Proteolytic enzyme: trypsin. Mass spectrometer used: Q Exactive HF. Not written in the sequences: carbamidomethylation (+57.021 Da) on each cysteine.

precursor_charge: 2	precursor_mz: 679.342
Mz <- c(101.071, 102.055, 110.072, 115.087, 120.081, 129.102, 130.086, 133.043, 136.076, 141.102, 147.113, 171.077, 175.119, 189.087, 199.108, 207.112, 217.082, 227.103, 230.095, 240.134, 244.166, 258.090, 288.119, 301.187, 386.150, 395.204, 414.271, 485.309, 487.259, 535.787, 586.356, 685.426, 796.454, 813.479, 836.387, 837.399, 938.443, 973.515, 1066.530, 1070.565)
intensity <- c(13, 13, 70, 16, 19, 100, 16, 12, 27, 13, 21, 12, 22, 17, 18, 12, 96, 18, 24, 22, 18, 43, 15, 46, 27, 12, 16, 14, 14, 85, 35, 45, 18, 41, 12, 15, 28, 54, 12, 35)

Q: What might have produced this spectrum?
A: TDAPCQVTAIGPK (confidence 0.99)

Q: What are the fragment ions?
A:
* 101.071 = immonium Q
* 129.102 = y1-H2O
* 130.086 = y1-NH3
* 133.043 = immonium C(cam)
* 147.113 = y1
* 189.087 = a2
* 217.082 = b2
* 230.095 = PC-CO internal
* 244.166 = y2
* 258.090 = PC internal
* 288.119 = b3
* 301.187 = y3
* 386.150 = PCQ internal
* 414.271 = y4
* 485.309 = y5
* 487.259 = y9^2+
* 535.787 = y10^2+
* 586.356 = y6
* 685.426 = y7
* 796.454 = y8-NH3
* 813.479 = y8
* 973.515 = y9
* 1070.565 = y10